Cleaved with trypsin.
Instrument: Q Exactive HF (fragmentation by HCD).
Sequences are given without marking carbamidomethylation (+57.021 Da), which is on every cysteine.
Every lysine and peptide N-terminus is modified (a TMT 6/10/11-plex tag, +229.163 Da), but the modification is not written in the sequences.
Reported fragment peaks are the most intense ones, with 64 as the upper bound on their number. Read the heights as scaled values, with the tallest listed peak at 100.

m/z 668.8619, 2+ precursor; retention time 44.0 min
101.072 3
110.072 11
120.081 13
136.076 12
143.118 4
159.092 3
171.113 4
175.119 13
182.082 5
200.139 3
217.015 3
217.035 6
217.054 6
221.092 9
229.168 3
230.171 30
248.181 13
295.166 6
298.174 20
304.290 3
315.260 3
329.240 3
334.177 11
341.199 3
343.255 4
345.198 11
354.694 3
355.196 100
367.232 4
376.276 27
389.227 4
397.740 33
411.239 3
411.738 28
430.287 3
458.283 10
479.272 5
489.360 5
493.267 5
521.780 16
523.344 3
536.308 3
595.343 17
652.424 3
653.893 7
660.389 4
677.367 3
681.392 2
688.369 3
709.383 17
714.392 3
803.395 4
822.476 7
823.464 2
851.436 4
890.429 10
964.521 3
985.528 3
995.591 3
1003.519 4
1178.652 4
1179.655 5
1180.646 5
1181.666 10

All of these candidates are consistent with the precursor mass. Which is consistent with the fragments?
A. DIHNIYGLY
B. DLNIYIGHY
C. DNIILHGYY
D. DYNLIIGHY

(A)

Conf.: secure
Ions assigned: y1 = 182.082 | y2 = 295.166 | b1 = 345.198 | b2 = 458.283 | b3 = 595.343 | b4 = 709.383 | b4 2+ = 355.196 | b5 = 822.476 | b5 2+ = 411.738 | b6 = 985.528 | b6 2+ = 493.267 | b7 2+ = 521.780 | y3-H2O = 334.177 | a2 = 430.287 | a4 = 681.392 | int GL-CO = 143.118 | int GL = 171.113 | int YG = 221.092 | imm H = 110.072 | imm Y = 136.076 | cleaved tag = 230.171